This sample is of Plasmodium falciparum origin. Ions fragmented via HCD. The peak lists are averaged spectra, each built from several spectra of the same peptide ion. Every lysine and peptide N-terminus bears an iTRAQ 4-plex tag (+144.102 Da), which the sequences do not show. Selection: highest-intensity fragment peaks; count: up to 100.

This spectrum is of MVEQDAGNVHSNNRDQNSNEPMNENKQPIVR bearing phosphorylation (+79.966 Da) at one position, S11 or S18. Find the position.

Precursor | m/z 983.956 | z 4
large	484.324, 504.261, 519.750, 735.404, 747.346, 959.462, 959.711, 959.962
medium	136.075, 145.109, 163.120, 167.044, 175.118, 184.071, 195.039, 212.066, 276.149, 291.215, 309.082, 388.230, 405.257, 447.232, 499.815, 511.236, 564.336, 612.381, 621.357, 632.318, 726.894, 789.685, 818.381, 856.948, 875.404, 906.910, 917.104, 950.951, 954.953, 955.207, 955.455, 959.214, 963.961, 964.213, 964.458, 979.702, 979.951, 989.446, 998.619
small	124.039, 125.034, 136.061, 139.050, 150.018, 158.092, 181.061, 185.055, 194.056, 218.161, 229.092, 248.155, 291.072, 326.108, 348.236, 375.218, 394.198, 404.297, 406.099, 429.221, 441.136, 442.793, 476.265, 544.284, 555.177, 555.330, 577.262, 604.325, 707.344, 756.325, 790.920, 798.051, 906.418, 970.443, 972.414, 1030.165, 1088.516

The modified residue is S18: MVEQDAGNVHSNNRDQNS[Phospho]NEPMNENKQPIVR. Agreement with b15^2+ at 906.418 and b16^2+ at 970.443 is found for S18 but not for S11.

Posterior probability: 0.90
Other possibilities: MVEQDAGNVHS[Phospho]NNRDQNSNEPMNENKQPIVR (confidence 0.05)
Peak identities for the leading candidate:
ion	m/z
y1	175.12
y4	484.32
y5	612.38
y6^2+	442.79
y7	998.62
y7^2+	499.82
y8^2+	564.34
y9^2+	621.36
y11^2+	735.40
y13^2+	856.95
b1	276.15
b2	375.22
b3	504.26
b4	632.32
b5	747.35
b6	818.38
b7	875.40
b8	989.45
b9	1088.52
b15^2+	906.42
b16^2+	970.44
y1-17	158.09
y8-18^2+	555.33
y11-17^2+	726.89
y12-18^2+	790.92
b8-17	972.41
a1	248.16
a3	476.27
a4	604.33
precursor-98^4+	959.46
precursor-17^4+	979.70
cleaved tag	145.11
b15^2+ M+1	906.91
precursor-98^4+ M+1	959.71
precursor-98^4+ M+2	959.96
precursor-17^4+ M+1	979.95